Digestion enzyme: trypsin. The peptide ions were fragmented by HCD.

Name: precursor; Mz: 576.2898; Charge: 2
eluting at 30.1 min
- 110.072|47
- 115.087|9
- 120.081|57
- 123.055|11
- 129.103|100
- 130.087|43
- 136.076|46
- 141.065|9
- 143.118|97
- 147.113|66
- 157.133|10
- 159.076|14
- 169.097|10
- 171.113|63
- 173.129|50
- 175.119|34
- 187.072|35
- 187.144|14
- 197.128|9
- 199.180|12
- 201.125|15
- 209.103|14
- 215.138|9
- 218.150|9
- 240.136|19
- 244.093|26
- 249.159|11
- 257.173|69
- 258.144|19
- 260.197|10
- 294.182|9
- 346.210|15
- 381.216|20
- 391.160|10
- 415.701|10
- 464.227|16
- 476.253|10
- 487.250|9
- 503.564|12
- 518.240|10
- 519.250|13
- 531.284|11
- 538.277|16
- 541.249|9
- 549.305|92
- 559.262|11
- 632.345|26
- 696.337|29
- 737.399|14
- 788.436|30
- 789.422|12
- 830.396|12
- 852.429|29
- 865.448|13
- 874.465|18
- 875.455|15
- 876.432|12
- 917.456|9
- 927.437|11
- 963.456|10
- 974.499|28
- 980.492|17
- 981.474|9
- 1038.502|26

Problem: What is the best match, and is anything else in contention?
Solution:
1. LGEGVM(+15.99)PASFK 99%

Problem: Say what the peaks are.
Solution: [(147.113, "y1"), (294.182, "y2"), (381.216, "y3"), (549.305, "y5"), (696.337, "y6"), (852.429, "y8"), (981.474, "y9"), (1038.502, "y10"), (171.113, "b2"), (129.103, "y1-H2O"), (130.087, "y1-NH3"), (632.345, "y6-CH4SO"), (788.436, "y8-CH4SO"), (963.456, "y9-H2O"), (974.499, "y10-CH4SO"), (143.118, "a2"), (244.093, "internal GEG"), (120.081, "imm F")]

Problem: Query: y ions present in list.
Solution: y1, y2, y3, y5, y6, y8, y9 and y10.

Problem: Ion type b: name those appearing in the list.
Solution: b2.

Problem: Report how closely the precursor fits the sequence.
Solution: Compared with the calculated m/z (576.2919), the error amounts to -3.6 ppm.

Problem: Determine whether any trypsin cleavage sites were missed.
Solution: Missed sites: 0.